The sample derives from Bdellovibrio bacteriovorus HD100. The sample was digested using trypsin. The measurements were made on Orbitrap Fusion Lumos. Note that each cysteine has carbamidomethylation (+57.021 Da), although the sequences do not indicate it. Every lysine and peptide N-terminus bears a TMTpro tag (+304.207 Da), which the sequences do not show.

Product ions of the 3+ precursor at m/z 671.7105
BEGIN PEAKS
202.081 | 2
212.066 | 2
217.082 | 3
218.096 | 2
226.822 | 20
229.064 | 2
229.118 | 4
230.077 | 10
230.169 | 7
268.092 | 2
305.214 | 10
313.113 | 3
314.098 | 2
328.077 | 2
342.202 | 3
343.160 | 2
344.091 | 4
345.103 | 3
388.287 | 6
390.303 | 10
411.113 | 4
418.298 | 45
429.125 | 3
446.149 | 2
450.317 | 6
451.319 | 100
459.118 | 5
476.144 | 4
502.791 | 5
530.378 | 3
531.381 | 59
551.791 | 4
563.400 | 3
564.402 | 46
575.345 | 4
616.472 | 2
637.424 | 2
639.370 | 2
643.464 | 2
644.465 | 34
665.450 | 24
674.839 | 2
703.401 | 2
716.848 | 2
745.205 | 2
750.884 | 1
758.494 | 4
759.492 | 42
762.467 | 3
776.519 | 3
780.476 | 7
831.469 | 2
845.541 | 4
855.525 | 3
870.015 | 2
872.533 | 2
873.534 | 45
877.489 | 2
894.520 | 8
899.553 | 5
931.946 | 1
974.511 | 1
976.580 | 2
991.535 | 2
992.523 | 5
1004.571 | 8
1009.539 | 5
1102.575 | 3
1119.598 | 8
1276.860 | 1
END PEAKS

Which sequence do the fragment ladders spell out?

The precursor at m/z 671.7105, charge 3+, has a neutral mass of 2012.110 Da.

The y series is read from the C-terminus and starts from water plus a proton (19.018):
y1 451.319: +432.301 = K(+304.21)
y2 564.402: +113.083 = L/I
y3 665.450: +101.048 = T
y4 780.476: +115.026 = D
y5 894.520: +114.044 = N
y6 1009.539: +115.019 = D
From the last y ion to the whole peptide (MH+): 1003.58 = a gap, left open

b ions, from the N-terminus, starting at a proton (1.007):
b1 418.298: +417.291 = L/I with the terminal +304.21
b2 531.381: +113.083 = L/I
b3 644.465: +113.084 = L/I
b4 759.492: +115.027 = D
b5 873.534: +114.042 = N
b6 1004.571: +131.037 = M
b7 1119.598: +115.027 = D

ILLDNMDNDTLK matches; calculated mass 2012.111 Da. The masses do not tell L from I, so that choice is not read from the ladders.

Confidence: 0.99
Fragment matches:
m/z 202.081: internal-DN-CO
m/z 217.082: internal-DT
m/z 229.118: internal-LD
m/z 230.077: internal-DN
m/z 305.214: tag ion
m/z 342.202: internal-LLD
m/z 343.160: internal-LDN
m/z 345.103: internal-DND
m/z 390.303: a1+
m/z 418.298: b1+
m/z 446.149: internal-DNDT
m/z 451.319: y1+
m/z 476.144: internal-DNMD
m/z 531.381: b2+
m/z 564.402: y2+
m/z 616.472: a3+
m/z 644.465: b3+
m/z 665.450: y3+
m/z 759.492: b4+
m/z 762.467: y4-H2O+
m/z 780.476: y4+
m/z 845.541: a5+
m/z 855.525: b5-H2O+
m/z 873.534: b5+
m/z 877.489: y5-NH3+
m/z 894.520: y5+
m/z 976.580: a6+
m/z 991.535: y6-H2O+
m/z 992.523: y6-NH3+
m/z 1004.571: b6+
m/z 1009.539: y6+
m/z 1102.575: b7-NH3+
m/z 1119.598: b7+